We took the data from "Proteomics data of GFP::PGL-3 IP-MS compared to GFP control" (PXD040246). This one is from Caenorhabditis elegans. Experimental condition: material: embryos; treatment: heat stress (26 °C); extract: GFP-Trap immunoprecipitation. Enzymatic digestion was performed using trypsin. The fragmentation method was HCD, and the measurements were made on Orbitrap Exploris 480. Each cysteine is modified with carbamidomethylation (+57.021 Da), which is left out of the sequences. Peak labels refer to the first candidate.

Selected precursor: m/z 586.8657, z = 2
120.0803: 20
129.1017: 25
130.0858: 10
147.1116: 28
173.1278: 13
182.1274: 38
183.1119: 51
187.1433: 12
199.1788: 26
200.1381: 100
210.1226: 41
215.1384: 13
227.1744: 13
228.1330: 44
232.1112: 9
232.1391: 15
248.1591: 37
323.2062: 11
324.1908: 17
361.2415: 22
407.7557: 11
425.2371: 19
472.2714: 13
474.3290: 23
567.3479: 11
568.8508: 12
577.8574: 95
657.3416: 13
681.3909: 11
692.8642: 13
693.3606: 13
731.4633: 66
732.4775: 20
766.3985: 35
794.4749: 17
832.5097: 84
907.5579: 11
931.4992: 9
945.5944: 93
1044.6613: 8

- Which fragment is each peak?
  129.1017 y1-H2O | 130.0858 y1-NH3 | 147.1116 y1 | 187.1433 internal LT-CO | 199.1788 internal LL-CO | 200.1381 a2 | 210.1226 b2-H2O | 215.1384 internal LT | 227.1744 internal LL | 228.1330 b2 | 248.1591 y2 | 323.2062 b3-H2O | 324.1908 b3-NH3 | 361.2415 y3 | 407.7557 y8-H2O++ | 425.2371 b4-NH3 | 474.3290 y4 | 577.8574 parent-H2O++ | 681.3909 b7-H2O | 731.4633 y7 | 794.4749 b8-H2O | 832.5097 y8 | 907.5579 b9-H2O | 945.5944 y9 | 1044.6613 y10

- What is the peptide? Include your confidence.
    QVLTGTVLLTK	almost certain